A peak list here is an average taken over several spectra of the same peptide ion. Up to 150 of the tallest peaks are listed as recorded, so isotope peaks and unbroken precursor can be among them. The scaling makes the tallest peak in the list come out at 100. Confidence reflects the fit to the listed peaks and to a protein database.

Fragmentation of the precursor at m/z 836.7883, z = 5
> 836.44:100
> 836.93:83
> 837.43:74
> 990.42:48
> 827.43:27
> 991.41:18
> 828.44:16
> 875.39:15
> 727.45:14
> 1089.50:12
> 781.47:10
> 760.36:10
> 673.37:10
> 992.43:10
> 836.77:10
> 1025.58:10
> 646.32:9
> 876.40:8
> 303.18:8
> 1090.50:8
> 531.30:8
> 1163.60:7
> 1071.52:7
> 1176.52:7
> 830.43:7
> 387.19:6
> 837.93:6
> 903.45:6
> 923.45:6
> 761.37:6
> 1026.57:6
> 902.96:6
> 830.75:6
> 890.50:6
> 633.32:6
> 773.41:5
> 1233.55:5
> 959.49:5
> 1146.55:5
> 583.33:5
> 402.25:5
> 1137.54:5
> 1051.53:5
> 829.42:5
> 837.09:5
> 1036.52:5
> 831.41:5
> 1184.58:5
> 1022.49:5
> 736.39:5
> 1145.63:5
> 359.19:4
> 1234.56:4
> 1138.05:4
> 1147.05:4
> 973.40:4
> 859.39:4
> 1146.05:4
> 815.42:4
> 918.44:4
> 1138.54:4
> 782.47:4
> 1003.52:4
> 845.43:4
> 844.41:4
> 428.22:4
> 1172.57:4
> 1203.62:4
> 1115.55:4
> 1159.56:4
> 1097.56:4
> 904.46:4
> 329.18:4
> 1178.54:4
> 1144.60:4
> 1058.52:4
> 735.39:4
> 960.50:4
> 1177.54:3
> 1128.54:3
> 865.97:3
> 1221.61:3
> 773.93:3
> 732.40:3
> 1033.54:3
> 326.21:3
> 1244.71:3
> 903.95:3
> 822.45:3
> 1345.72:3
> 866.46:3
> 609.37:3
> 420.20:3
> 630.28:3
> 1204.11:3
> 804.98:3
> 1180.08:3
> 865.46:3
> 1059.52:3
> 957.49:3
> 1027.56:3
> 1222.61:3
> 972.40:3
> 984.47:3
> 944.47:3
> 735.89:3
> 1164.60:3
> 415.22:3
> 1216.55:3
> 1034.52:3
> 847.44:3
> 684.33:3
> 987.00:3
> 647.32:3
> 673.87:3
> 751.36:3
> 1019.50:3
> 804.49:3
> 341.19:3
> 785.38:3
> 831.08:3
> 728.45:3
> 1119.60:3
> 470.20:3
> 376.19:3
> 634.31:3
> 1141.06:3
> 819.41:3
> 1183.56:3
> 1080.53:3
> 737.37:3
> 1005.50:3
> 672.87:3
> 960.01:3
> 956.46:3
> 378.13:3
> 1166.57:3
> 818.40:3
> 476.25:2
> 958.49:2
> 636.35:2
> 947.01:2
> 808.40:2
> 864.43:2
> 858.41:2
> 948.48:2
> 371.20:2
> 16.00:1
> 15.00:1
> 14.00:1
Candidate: DSAINEGFNTAKPWADAVISN(+0.98)RPFAGN(+0.98)TGSVDDNDEVQR
Posterior probability: 50%
Not ruled out: DSAINEGFN(+0.98)TAKPWADAVISNRPFAGN(+0.98)TGSVDDNDEVQR (15%); DSAIN(+0.98)EGFN(+0.98)TAKPWADAVISNRPFAGNTGSVDDNDEVQR (10%); DSAINEGFN(+0.98)TAKPWADAVISN(+0.98)RPFAGNTGSVDDNDEVQR (10%)
Same sequence; the site is what is uncertain.
Explained peaks for the first candidate:
303.18  y2+
359.19  a4+
387.19  b4+
402.25  y3+
415.22  internal-VISN(+0.98)
428.22  internal-AINE
470.20  internal-PWAD
531.30  y4+
630.28  b6+
646.32  y5+
647.32  y5+ iso1
760.36  y6+
761.37  y6+ iso1
819.41  b23+++
859.39  b16++
875.39  y7+
876.40  y7+ iso1
944.47  b18++
972.40  y8-H2O+
973.40  y8-NH3+
990.42  y8+
991.41  y8+ iso1
992.43  y8+ iso2
1089.50  y9+
1090.50  y9+ iso1
1176.52  y10+
1177.54  y10+ iso1
1178.54  y10+ iso2
1180.08  b22++
1216.55  y11-NH3+
1233.55  y11+
1234.56  y11+ iso1

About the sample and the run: Source species: Escherichia coli. Fragmentation mode: HCD.